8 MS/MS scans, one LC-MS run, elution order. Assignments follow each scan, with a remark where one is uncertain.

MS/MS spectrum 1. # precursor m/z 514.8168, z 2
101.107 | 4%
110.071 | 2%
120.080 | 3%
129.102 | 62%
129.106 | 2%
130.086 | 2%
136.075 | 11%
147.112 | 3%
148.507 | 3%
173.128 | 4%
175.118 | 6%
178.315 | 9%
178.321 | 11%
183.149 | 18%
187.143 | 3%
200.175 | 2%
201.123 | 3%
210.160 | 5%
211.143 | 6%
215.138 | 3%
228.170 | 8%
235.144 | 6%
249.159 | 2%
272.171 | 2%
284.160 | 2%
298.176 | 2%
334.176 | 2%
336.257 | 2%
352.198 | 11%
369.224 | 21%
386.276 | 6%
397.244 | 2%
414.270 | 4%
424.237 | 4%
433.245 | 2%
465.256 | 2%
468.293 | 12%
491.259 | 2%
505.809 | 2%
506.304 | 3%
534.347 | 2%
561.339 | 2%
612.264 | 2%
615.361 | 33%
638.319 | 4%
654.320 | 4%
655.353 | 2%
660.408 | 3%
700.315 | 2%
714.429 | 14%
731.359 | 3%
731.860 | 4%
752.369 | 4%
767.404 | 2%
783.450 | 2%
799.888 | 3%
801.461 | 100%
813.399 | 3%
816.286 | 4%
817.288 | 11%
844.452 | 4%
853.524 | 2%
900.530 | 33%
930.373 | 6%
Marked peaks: 101.11 = a1, 120.08 = Imm-F, 175.12 = y1, 200.18 = a2, 210.16 = b2-H2O, 211.14 = b2-NH3, 228.17 = b2, 272.17 = y2, 298.18 = b3-NH3, 334.18 = SVF internal, 352.20 = y3-NH3, 369.22 = y3, 386.28 = a4, 397.24 = b4-NH3, 414.27 = b4, 433.25 = VSVF internal, 468.29 = y4, 505.81 = precursor-H2O++, 506.30 = precursor-NH3++, 561.34 = b5, 615.36 = y5, 660.41 = b6, 714.43 = y6, 783.45 = y7-H2O, 801.46 = y7, 900.53 = y8
Plausible peptides: {"KVSVFVPPR": 0.99}
Modifications: none | Calculated monoisotopic mass: 1027.6179 Da | Mass error: +1.2 ppm

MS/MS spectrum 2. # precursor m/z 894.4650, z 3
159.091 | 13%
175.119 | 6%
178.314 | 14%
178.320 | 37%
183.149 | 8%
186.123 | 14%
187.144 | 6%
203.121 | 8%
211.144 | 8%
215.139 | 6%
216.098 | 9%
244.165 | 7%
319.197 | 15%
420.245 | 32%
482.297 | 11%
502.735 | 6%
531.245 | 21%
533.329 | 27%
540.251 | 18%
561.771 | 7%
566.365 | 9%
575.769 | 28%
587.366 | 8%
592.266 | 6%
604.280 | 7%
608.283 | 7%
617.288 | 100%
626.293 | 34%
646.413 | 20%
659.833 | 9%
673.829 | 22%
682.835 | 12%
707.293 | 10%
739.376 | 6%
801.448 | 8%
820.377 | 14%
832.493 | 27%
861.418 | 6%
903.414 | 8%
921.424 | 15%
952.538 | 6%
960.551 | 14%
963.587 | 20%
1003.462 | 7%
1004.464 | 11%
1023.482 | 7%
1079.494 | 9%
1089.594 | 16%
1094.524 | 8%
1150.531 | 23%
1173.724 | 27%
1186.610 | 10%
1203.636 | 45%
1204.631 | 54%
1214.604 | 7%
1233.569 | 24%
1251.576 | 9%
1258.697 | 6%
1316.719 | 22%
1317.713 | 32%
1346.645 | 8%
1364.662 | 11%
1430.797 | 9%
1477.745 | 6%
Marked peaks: 159.09 = Imm-W, 187.14 = LT-CO internal, 203.12 = a2, 215.14 = LT internal, 319.20 = y3, 420.25 = y4, 502.74 = b9-H2O++, 531.25 = b10-H2O++, 533.33 = y5, 540.25 = b10++, 575.77 = b11++, 592.27 = b5, 617.29 = b12-H2O++, 626.29 = b12++, 646.41 = y6, 673.83 = b13-H2O++, 682.84 = b13++, 707.29 = b6, 739.38 = b14++, 801.45 = y14++, 820.38 = b7, 832.49 = y7, 903.41 = b8-H2O, 921.42 = b8, 960.55 = y8, 1004.46 = b9-H2O, 1079.49 = b10, 1089.59 = y9, 1150.53 = b11, 1186.61 = y10-NH3, 1203.64 = y10, 1204.63 = y10 iso1, 1233.57 = b12-H2O, 1251.58 = b12, 1316.72 = y11, 1317.71 = y11 iso1, 1346.65 = b13-H2O, 1364.66 = b13, 1477.75 = b14
Plausible peptides: {"MVSHHN(deam)LTTGATLINEQWLLTTAK selected as M+1": 0.90}
Modifications: deamidation on N6 | Calculated monoisotopic mass: 2679.3690 Da

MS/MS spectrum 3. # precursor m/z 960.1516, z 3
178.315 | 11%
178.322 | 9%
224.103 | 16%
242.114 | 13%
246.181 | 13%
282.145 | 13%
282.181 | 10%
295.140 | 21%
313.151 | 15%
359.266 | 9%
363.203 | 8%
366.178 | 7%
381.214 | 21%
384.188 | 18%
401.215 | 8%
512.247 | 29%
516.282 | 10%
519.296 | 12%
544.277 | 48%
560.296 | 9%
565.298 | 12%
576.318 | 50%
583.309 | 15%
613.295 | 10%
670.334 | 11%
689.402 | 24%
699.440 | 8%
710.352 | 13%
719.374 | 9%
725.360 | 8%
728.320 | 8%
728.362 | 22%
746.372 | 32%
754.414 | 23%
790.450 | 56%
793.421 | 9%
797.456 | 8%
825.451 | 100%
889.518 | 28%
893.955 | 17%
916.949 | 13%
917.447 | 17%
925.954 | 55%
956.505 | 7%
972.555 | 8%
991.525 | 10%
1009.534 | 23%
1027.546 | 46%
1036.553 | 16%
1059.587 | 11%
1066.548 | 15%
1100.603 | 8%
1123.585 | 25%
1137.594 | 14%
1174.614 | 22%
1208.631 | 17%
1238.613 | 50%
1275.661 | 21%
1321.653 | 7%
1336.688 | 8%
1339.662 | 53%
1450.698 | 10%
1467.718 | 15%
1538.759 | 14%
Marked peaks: 224.10 = PGS-H2O internal, 242.11 = PGS internal, 246.18 = y2, 282.15 = b3-H2O, 282.18 = PLA internal, 313.15 = APGS internal, 359.27 = y3, 381.21 = PPSV internal, 384.19 = PGSAA internal, 512.25 = PGSAAQ internal, 519.30 = y4, 544.28 = PPSVY internal, 565.30 = b6-H2O, 576.32 = y5, 583.31 = b6, 670.33 = y12++, 689.40 = y6, 725.36 = y13-H2O++, 728.36 = b7-H2O, 746.37 = b7, 790.45 = y7, 889.52 = y8, 893.96 = y18-CH4SO++, 916.95 = y18-H2O++, 917.45 = y18-NH3++, 925.95 = y18++, 956.51 = b9, 972.56 = y9-CH4SO, 1009.53 = b10-H2O, 1027.55 = b10, 1036.55 = y9, 1059.59 = y10-CH4SO, 1066.55 = y21++, 1123.59 = y10, 1174.61 = y11-CH4SO, 1238.61 = y11, 1275.66 = y12-CH4SO, 1339.66 = y12, 1450.70 = y13-NH3, 1467.72 = y13
Plausible peptides: {"TTPPSVYPLAPGSAAQTN(deam)SM(ox)VTLGC(cam)LVK selected as M+1": 0.90}
Modifications: deamidation on N18, oxidation on M20 and carbamidomethylation on C25 | Calculated monoisotopic mass: 2876.4300 Da

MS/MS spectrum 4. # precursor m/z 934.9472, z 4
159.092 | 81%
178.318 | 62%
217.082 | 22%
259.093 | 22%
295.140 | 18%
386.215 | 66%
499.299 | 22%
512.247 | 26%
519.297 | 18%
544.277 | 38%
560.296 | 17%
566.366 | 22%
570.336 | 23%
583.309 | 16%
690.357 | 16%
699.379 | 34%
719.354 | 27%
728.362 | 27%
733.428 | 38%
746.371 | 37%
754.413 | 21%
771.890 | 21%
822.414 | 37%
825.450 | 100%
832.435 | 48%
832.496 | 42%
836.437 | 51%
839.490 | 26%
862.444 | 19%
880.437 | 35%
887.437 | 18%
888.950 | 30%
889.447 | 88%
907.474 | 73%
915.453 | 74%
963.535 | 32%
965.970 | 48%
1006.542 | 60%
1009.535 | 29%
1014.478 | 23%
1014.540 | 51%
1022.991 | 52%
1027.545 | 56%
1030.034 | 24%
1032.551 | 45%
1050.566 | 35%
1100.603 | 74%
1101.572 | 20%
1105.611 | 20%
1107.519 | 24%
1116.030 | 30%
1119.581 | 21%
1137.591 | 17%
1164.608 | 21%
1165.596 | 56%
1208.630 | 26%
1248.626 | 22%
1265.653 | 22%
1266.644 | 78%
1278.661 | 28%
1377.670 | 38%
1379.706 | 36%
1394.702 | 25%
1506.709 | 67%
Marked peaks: 159.09 = Imm-W, 217.08 = SE internal, 259.09 = EE internal, 386.22 = y3, 499.30 = y4, 560.30 = b10++, 570.34 = y5, 699.38 = y6, 719.35 = b6, 832.44 = b7, 836.44 = y7, 907.47 = y8, 915.45 = y16++, 965.97 = y17++, 1006.54 = y9, 1014.48 = y18-NH3++, 1014.54 = b9-H2O, 1022.99 = y18++, 1032.55 = b9, 1101.57 = b10-H2O, 1105.61 = y10, 1107.52 = y19-NH3++, 1116.03 = y19++, 1119.58 = b10, 1248.63 = b11, 1377.67 = b12, 1506.71 = b13
Plausible peptides: {"YFAHSILTVSEEEWNTGQTYTC(pam)VVAHEALPNR": 0.40}

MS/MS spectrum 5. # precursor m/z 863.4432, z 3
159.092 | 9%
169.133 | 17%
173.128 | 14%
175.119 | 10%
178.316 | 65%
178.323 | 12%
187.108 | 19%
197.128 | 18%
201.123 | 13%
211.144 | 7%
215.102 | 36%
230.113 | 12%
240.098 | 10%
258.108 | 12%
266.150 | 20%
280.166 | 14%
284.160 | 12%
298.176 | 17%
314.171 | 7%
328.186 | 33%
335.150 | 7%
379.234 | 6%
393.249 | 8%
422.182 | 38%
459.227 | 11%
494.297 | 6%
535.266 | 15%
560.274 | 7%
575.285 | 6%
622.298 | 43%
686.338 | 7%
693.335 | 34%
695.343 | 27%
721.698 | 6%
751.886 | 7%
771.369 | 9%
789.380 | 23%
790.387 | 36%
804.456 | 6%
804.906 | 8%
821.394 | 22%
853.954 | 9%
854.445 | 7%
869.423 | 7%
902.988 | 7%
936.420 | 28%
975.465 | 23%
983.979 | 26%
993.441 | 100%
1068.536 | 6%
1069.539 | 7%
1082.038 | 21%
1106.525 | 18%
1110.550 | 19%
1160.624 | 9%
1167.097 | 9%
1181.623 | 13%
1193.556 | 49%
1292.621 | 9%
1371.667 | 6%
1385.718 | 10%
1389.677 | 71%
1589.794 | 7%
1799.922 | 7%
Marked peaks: -
Plausible peptides: unknown

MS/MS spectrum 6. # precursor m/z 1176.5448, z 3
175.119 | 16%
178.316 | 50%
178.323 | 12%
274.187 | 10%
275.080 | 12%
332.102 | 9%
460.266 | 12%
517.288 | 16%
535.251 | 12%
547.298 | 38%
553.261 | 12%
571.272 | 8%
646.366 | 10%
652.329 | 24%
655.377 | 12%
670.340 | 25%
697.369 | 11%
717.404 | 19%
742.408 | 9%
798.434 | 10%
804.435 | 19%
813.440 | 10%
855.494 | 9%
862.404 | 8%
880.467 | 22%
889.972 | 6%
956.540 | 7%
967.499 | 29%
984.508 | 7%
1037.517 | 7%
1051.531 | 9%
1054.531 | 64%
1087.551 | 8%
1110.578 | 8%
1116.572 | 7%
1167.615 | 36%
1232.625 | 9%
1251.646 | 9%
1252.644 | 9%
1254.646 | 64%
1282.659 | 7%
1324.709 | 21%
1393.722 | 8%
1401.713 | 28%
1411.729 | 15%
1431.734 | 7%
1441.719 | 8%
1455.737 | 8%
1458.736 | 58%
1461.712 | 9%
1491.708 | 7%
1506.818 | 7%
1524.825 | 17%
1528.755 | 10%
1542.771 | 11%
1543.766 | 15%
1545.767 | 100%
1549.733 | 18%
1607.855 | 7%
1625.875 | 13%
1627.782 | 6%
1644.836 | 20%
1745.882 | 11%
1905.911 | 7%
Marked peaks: 175.12 = y1, 275.08 = b2, 332.10 = b3, 862.40 = y7, 1087.55 = y9, 1232.63 = y22++, 1461.71 = y12, 1491.71 = y27++
Plausible peptides: {"NC(cam)GVN(deam)C(cam)SGDVFTALIGEIASPNYPKPYPENSR": 0.75, "NC(cam)GVNC(cam)SGDVFTALIGEIASPN(deam)YPKPYPENSR": 0.05}
Species: Homo sapiens

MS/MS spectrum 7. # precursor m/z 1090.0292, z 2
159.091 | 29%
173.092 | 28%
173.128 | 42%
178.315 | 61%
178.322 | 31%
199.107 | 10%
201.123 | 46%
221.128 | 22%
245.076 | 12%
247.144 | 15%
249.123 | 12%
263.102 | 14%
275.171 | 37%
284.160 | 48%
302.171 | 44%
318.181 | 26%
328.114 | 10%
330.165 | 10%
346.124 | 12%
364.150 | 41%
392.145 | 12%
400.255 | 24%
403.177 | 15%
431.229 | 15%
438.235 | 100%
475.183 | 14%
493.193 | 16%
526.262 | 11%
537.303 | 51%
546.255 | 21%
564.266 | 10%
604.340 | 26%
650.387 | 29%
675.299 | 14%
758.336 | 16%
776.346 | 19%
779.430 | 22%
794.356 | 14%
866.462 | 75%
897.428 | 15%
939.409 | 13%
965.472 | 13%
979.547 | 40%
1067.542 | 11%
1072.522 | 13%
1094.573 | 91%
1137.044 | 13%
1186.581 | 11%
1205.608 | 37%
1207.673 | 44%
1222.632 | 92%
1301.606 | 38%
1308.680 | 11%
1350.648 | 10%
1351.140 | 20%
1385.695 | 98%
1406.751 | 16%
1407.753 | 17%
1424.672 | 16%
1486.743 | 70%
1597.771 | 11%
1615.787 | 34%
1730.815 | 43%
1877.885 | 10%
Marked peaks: 173.13 = a2, 201.12 = b2, 221.13 = TF-CO internal, 245.08 = N(deam)E internal, 249.12 = TF internal, 263.10 = FN(deam) internal, 275.17 = y3, 284.16 = b3-H2O, 302.17 = b3, 328.11 = N(deam)ET-H2O internal, 330.17 = ISE internal, 346.12 = N(deam)ET internal, 364.15 = TFN(deam) internal, 392.15 = FN(deam)E internal, 431.23 = b4-H2O, 438.24 = y4, 493.19 = TFN(deam)E internal, 537.30 = y5, 546.26 = b5-H2O, 564.27 = b5, 650.39 = y6, 675.30 = b6-H2O, 776.35 = b7-H2O, 779.43 = y7, 794.36 = b7, 866.46 = y8, 939.41 = b8-H2O, 979.55 = y9, 1094.57 = y10, 1205.61 = y11-NH3, 1222.63 = y11, 1385.70 = y12, 1486.74 = y13, 1597.77 = y14-H2O, 1615.79 = y14, 1730.82 = y15, 1877.89 = y16
Plausible peptides: {"SLTFN(deam)ETYQDISELVYGAK": 0.99}
Modifications: deamidation on N5 | Calculated monoisotopic mass: 2178.0368 Da | Mass error: +3.2 ppm | Species: Homo sapiens

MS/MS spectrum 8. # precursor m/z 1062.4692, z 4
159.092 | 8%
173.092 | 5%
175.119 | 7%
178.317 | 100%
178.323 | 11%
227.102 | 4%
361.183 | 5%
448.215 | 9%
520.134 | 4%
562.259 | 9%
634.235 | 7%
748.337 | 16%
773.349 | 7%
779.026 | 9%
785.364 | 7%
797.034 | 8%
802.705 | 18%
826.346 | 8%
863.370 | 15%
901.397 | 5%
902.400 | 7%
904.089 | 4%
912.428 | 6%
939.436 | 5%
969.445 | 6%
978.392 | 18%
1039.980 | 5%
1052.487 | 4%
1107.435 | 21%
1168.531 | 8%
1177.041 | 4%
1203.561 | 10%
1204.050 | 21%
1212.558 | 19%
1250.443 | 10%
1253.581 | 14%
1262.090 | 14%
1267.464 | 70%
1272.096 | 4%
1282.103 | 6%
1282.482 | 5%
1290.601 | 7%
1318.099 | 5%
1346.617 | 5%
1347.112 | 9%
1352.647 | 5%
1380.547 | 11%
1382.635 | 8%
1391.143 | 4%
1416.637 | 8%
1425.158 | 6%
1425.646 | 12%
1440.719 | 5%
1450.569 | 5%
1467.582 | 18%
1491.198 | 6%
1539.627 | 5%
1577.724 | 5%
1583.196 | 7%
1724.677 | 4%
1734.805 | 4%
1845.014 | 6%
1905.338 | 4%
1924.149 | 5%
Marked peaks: 159.09 = Imm-W, 173.09 = AT internal, 175.12 = y1, 361.18 = y3, 448.22 = y4, 520.13 = C(cam)EDD internal, 562.26 = y5, 634.24 = y10++, 748.34 = y6, 863.37 = y7, 978.39 = y8, 1107.44 = y9, 1168.53 = b22-NH3++, 1177.04 = b22++, 1203.56 = b23-H2O++, 1204.05 = b23-NH3++, 1212.56 = b23++, 1250.44 = y10-NH3, 1253.58 = b24-NH3++, 1262.09 = b24++, 1267.46 = y10, 1290.60 = b25++, 1346.62 = b26-NH3++, 1347.11 = b26-NH3++ iso1, 1380.55 = y11, 1425.16 = b28-H2O++, 1425.65 = b28-NH3++, 1467.58 = y12, 1724.68 = y15, 1734.81 = b16
Plausible peptides: {"QN(deam)GEAVKTHTNISESHPN(deam)ATFSAVGEASIC(cam)EDDWNSGER": 0.40, "Q(deam)N(deam)GEAVKTHTNISESHPNATFSAVGEASIC(cam)EDDWNSGER": 0.20, "QN(deam)GEAVKTHTN(deam)ISESHPNATFSAVGEASIC(cam)EDDWNSGER": 0.10, "Q(deam)NGEAVKTHTNISESHPN(deam)ATFSAVGEASIC(cam)EDDWNSGER": 0.10}
The doubt is over which residue is modified.

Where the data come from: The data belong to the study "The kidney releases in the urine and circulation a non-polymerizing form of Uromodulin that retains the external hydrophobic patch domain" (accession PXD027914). The biological material was derived from Homo sapiens. The sample: method: Orbitrap Fusion Lumos, trypsin digest, EThcD. Proteolytic enzyme: trypsin. Fragmentation mode: HCD.